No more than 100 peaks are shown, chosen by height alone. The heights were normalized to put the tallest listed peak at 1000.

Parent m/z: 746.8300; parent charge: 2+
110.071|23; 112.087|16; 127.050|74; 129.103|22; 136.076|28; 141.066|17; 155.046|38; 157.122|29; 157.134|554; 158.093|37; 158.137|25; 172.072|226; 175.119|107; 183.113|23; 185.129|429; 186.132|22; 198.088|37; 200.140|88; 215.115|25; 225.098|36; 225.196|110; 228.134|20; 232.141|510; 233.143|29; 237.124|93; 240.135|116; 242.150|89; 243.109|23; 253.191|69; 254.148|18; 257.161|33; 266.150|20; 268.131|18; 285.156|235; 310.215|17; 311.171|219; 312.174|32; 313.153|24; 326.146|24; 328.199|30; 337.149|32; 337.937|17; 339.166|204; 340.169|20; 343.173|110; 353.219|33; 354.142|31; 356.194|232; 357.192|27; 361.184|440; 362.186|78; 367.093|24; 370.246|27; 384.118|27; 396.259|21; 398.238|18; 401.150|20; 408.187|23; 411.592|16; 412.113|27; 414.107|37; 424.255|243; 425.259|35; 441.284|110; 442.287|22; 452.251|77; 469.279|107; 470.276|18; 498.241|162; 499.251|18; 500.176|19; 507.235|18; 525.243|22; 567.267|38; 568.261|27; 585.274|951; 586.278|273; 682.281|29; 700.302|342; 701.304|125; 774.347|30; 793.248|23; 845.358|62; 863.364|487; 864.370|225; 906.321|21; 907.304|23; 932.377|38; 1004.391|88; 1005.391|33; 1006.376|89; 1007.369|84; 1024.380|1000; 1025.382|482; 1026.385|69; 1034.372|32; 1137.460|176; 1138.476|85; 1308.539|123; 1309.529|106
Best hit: ALGNIC[Carbamidomethyl]YDSHEGR selected as M+1 (uncertain); ALGN[Deamidated]IC[Carbamidomethyl]YDSHEGR (outside chance)
Deamidation and a 13C precursor both add about 1 Da.
Taxon: Homo sapiens
Measured neutral mass: 1491.645 Da (M+1 peak)
Ions assigned, taking the likeliest candidate: y5 585.274, a2 157.134, y2 232.141, y7 863.364, y3 361.184, b2 185.129, y6 700.302, y5+i 586.278, internal-LGN 285.156, b4 356.194, internal-GN 172.072, y7+i 864.370, b4-NH3 339.166, y4 498.241, y6+i 701.304, y3-H2O 343.173, a5 441.284, b5 469.279, y1 175.119, b3 242.150, y8-NH3 1006.376, internal-NI-CO 200.140, y3+i 362.186, b5-NH3 452.251, y7-H2O 845.358, y5-H2O 567.267, y1-NH3 158.093, internal-SH 225.098, internal-SHE 354.142, a4 328.199, y2+i 233.143, imm(Y) 136.076, a2+i 158.137, y2-NH3 215.115, imm(H) 110.071, b2+i 186.132, a5+i 442.287, b4-NH3+i 340.169, internal-NI 228.134, internal-LGNI 398.238, imm(R-NH3) 112.087

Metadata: The biological material was derived from Homo sapiens. Protease for the digest: trypsin. Fragmentation by HCD.